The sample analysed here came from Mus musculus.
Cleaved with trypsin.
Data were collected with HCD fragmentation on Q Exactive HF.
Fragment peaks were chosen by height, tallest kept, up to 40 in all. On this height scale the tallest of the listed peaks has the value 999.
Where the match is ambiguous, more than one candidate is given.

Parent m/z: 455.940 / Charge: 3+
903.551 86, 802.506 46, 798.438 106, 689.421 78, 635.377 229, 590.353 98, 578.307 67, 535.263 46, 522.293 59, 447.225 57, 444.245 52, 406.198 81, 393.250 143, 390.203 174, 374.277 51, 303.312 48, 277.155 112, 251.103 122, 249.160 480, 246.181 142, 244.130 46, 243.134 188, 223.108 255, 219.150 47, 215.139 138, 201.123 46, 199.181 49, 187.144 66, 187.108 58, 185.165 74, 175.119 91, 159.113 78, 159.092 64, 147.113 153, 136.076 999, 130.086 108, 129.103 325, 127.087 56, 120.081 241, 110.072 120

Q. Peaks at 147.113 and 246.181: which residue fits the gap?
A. Gap 99.068: valine (V), residue mass 99.068.

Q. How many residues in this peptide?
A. Length: 12 residues.

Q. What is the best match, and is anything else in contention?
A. VSYLTLVTDKVK
Confidence: firm, 99%
Next best: none in contention

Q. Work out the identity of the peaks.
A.
ion	m/z
y1	147.11
y2	246.18
y3	374.28
y5	590.35
y6	689.42
y7	802.51
y8	903.55
b2	187.11
y1-18	129.10
y1-17	130.09
a2	159.11
internal VTDK	444.25
immonium Y	136.08
Looks chimeric with: LYIEFVK/2 at m/z 456.27, with b2 277.16, y3 393.25, y4 522.29, y5 635.38, y6 798.44